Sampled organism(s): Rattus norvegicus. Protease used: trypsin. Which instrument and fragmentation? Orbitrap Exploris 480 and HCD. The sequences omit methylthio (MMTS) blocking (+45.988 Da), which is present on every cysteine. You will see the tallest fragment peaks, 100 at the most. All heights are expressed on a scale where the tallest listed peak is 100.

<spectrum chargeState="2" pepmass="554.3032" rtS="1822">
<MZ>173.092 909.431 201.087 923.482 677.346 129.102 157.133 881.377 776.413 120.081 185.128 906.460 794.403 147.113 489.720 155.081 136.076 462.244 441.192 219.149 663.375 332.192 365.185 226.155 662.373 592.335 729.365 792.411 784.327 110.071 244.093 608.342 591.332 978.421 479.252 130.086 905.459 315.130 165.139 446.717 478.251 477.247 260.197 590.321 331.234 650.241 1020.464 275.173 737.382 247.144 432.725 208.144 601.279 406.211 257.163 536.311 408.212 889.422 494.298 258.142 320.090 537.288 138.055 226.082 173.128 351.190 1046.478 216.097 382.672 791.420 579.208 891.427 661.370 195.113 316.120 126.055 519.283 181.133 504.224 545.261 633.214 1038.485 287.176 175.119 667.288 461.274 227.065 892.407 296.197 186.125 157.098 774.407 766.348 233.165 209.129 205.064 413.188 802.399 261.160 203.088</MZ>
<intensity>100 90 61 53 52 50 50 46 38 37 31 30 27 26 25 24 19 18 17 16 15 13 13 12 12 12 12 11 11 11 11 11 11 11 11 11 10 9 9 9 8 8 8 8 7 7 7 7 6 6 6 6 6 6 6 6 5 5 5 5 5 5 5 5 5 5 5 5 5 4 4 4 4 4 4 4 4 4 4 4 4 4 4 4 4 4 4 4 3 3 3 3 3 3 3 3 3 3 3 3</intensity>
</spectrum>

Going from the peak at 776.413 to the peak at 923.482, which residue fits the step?
A residue mass of 147.068, that of phenylalanine (F), matches the observed gap of 147.069.

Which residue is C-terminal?
Lysine, written K.

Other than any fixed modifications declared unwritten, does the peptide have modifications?
No, none to report.

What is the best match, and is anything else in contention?
1. ALFVSEEGKK | high

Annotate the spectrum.
y1 147.113, y4 461.274, y6 677.346, y7 776.413, y8 923.482, y8²⁺ 462.244, b2 185.128, y1-H2O 129.102, y1-NH3 130.086, y8-NH3 906.460, a2 157.133, immonium F 120.081
Probable second peptide in the scan: AENEALAMQK, 2+, precursor 552.77. Ions: b2 201.087, y2 275.173, b3 315.130, y3 406.211, y4 477.247, y6 661.370